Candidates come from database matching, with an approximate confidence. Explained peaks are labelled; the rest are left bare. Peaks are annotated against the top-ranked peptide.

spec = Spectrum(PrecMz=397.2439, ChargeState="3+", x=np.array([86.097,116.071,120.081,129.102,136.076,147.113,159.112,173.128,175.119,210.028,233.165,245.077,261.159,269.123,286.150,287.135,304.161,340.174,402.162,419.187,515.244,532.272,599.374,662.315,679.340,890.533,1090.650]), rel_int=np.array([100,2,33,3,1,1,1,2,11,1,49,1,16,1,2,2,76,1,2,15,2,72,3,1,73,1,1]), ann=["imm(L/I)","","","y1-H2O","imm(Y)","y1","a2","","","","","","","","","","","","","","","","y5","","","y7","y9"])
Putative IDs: {"VSLYKPELLK": "probable"}
Modified residues: none; Formula: C57H96N12O15; Calculated monoisotopic mass: 1188.7118 Da; Precursor mass error: -1.6 ppm; Explained intensity: 24%; Source protein: Luciferase-like monooxygenase family protein (NVIE_015060, A0A060HKE5); Protein's organism: Nitrososphaera viennensis; Measured neutral mass: 1188.710 Da; Residues the ladder does not order: S2-L3, Y4-K5, P6-L9

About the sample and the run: Organism: Nitrososphaera viennensis EN76. Sample conditions: strain: EN76; material: membrane fraction; medium: freshwater medium with ammonium chloride and pyruvate; setting: continuous bioreactor culture; extract: n-dodecyl-beta-D-maltoside solubilised membrane proteins, gel bands. The protein sample was treated with trypsin for digestion. The spectra were recorded on Q Exactive HF. Multiply charged fragments may be listed at their singly charged m/z, since the data were charge-deconvoluted.